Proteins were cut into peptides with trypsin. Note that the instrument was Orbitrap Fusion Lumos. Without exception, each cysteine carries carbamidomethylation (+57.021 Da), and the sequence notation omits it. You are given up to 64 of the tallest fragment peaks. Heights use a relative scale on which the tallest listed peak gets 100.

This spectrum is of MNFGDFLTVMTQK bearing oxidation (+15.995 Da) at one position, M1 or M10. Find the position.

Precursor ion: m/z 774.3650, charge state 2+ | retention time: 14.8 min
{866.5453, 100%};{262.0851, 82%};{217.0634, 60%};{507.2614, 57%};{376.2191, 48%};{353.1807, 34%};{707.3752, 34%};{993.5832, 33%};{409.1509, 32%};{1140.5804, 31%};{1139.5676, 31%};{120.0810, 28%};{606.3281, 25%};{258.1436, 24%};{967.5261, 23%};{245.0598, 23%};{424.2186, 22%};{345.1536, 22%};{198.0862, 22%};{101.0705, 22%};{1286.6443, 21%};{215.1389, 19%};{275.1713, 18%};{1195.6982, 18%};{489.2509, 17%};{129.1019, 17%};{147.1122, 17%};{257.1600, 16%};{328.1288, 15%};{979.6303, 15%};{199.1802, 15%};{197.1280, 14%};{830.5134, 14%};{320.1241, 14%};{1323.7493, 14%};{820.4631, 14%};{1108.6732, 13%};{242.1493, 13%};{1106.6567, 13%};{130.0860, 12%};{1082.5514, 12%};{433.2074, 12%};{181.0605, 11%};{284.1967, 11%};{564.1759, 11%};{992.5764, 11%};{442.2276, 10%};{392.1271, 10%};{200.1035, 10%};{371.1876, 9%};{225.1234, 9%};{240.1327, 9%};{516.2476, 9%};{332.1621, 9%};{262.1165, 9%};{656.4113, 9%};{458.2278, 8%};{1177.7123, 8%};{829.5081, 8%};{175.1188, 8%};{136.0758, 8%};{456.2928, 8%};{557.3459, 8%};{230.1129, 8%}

With the modification at M1, the peptide reads M(+15.99)NFGDFLTVMTQK. b2 at 262.0851, y4 at 507.2614 and y6 at 707.3752 can be explained by M1 but not by M10.

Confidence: 0.99
Fragment annotation: immonium Q = 101.0705, immonium F = 120.0810, y1-H2O = 129.1019, y1-NH3 = 130.0860, y1 = 147.1122, internal LT-H2O = 197.1280, b2-CH4SO = 198.0862, internal LT = 215.1389, internal TQ = 230.1129, b2-NH3 = 245.0598, y2-H2O = 257.1600, y2-NH3 = 258.1436, b2 = 262.0851, internal NF = 262.1165, y2 = 275.1713, internal FGD = 320.1241, internal TVM = 332.1621, b3-CH4SO = 345.1536, y3 = 376.2191, b3-NH3 = 392.1271, b3 = 409.1509, internal GDFL = 433.2074, y4-H2O = 489.2509, y4 = 507.2614, b5-NH3 = 564.1759, y5 = 606.3281, y6 = 707.3752, y7 = 820.4631, y8 = 967.5261, y9 = 1082.5514, y10 = 1139.5676, y10 13C = 1140.5804, y11 = 1286.6443